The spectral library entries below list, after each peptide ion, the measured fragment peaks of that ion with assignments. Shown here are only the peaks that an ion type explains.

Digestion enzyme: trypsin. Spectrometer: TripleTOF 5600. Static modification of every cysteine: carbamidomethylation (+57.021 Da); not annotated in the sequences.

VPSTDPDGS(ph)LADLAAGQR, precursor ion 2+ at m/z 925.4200
360.198; 13 [y3]
500.235; 53 [b5]
502.266; 16 [y5]
615.355; 47 [y6]
626.813; 13 [y13-H3PO4++]
712.301; 17 [b7]
730.379; 24 [y7]
801.432; 27 [y8]
838.354; 14 [b9-H3PO4]
875.895; 11 [y17++]
914.497; 17 [y9]
1040.539; 33 [y11-H3PO4]
1138.528; 11 [y11]
1252.619; 67 [y13-H3PO4]
1350.616; 59 [y13]
1652.755; 25 [y17-H3PO4]
1849.837; 1000 [prec]
Posterior probability: 99%

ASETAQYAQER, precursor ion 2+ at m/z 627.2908
141.068; 59 [b2-H2O]
159.078; 117 [b2]
175.117; 199 [y1]
270.111; 275 [b3-H2O]
304.165; 82 [y2]
363.163; 117 [internal AQY]
371.154; 97 [b4-H2O]
389.164; 188 [b4]
415.189; 82 [y3-NH3]
432.226; 141 [y3]
434.205; 59 [internal AQYA]
442.201; 105 [b5-H2O]
460.203; 105 [b5]
503.257; 724 [y4]
649.292; 70 [y5-NH3]
666.317; 873 [y5]
777.342; 297 [y6-NH3]
794.381; 1000 [y6]
822.358; 47 [b8]
865.412; 815 [y7]
932.408; 36 [b9-H2O]
966.477; 461 [y8]
1077.477; 79 [y9-H2O]
1095.502; 90 [y9]
Posterior probability: 99%

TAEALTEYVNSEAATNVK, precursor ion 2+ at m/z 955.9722
173.089; 123 [b2]
201.087; 108 [internal AE]
246.179; 46 [y2]
272.124; 77 [internal AEA]
302.133; 143 [b3]
343.198; 61 [y3-NH3]
355.155; 92 [b4-H2O]
360.227; 277 [y3]
373.171; 262 [b4]
458.263; 124 [a5]
461.273; 499 [y4]
468.249; 154 [b5-H2O]
486.255; 261 [b5]
532.300; 184 [y5]
569.296; 139 [b6-H2O]
587.303; 246 [b6]
603.345; 286 [y6]
698.345; 185 [b7-H2O]
716.356; 217 [b7]
732.388; 139 [y7]
819.410; 228 [y8]
861.390; 154 [b8-H2O]
879.409; 231 [b8]
915.446; 105 [y9-H2O]
916.435; 54 [y9-NH3]
933.464; 742 [y9]
978.486; 180 [b9]
1032.535; 667 [y10]
1178.558; 61 [y11-NH3]
1195.581; 687 [y11]
1306.620; 78 [y12-H2O]
1308.587; 77 [b12]
1324.628; 468 [y12]
1379.626; 77 [b13]
1408.687; 108 [y13-NH3]
1425.668; 1000 [y13]
1450.671; 92 [b14]
1538.790; 268 [y14]
1551.726; 261 [b15]
Posterior probability: 99%